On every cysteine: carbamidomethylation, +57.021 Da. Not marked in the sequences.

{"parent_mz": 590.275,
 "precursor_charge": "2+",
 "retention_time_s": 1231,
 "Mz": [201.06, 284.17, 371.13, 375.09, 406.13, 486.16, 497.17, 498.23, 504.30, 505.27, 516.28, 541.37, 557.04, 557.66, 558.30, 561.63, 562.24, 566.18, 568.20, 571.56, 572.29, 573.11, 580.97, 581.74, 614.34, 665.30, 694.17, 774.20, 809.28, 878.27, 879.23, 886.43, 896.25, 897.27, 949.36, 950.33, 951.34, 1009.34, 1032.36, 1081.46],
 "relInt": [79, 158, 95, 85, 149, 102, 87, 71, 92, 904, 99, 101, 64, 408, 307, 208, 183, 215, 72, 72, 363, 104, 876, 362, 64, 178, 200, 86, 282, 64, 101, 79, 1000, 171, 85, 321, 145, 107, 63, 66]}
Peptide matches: {"GLISDQCGSSR": "very strong, 99%"}
Modifications: only the fixed ones; Elemental formula: C45H78N16O19S; Explained intensity: 58%; Bonds covered: 7 of 10; Measured neutral mass: 1178.535 Da; Order taken from the database: G8-R11
Assigned peaks:
- y(8), 896.25
- y(9)²⁺, 505.27
- precursor-H2O²⁺, 580.97
- y(7), 809.28
- y(5), 566.18
- y(10)²⁺, 561.63
- y(6), 694.17
- y(8)+i, 897.27
- b(3), 284.17
- y(4), 406.13
- y(9), 1009.34
- b(5), 486.16
- y(8)-NH3, 879.23
- b(4), 371.13
- b(7), 774.20
- y(8)-H2O, 878.27
- b(6), 614.34

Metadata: Conditions of this sample: run type: standard; material: synthetic tryptic peptide pool. Fragmentation: CID; instrument: Orbitrap Fusion ETD. Fragments were measured at unit resolution, so match them within 0.5 m/z. Sample: chemically synthesised peptides.